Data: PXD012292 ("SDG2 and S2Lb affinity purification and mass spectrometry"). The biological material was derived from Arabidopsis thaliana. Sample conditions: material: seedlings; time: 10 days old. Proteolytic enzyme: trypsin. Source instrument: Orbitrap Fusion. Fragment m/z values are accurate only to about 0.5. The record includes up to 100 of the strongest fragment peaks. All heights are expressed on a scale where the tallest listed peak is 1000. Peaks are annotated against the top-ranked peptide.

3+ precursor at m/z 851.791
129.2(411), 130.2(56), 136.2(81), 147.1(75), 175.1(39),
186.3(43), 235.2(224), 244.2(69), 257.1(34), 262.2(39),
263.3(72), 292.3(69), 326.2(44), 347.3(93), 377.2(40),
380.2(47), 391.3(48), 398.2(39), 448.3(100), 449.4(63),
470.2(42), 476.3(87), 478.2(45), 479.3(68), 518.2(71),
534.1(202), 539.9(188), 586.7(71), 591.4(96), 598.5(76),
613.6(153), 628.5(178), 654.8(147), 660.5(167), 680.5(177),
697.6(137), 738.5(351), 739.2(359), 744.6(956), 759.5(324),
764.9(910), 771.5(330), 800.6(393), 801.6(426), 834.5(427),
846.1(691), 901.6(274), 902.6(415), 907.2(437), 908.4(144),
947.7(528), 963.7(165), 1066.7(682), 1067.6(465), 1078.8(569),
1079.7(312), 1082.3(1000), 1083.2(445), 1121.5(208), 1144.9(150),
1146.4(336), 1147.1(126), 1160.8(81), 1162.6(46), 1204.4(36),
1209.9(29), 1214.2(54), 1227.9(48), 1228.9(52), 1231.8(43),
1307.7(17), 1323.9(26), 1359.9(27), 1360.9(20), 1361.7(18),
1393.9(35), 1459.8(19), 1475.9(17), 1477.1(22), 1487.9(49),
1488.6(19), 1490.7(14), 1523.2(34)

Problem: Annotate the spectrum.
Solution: 129.2 [y(1)-H2O+]; 136.2 [immonium Y]; 147.1 [y(1)+]; 235.2 [a(2)+]; 244.2 [y(2)-H2O+]; 262.2 [y(2)+]; 263.3 [b(2)+]; 391.3 [b(3)+]; 448.3 [b(4)+]; 534.1 [y(9)++]; 628.5 [y(5)+]; 660.5 [b(6)+]; 680.5 [b(12)++]; 697.6 [y(12)++]; 744.6 [b(13)++]; 764.9 [b(20)+++ or y(20)+++]; 846.1 [p-H2O+++]; 907.2 [b(16)++]; 947.7 [y(16)++]; 963.7 [b(17)++]; 1066.7 [y(9)+]; 1067.6 [y(9)+ iso1]; 1082.3 [y(19)++]; 1146.4 [y(20)++ or b(20)++]; 1160.8 [b(10)+]; 1204.4 [b(21)++]; 1227.9 [y(21)++]; 1231.8 [b(11)+]; 1393.9 [y(12)+]; 1487.9 [b(13)+]

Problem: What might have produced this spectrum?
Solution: VYKGPDHPHEAQKPLDLPIRDK 0.99

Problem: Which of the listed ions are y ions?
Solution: y1, y2, y5, y9, y12, y16, y19 and y21.

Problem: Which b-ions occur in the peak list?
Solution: b2, b3, b4, b6, b10, b11, b12, b13, b16, b17 and b21.

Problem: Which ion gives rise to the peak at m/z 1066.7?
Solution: The ion observed at m/z 1066.7 is y(9)+. It represents the last 9 residues (PLDLPIRDK), charge 1+.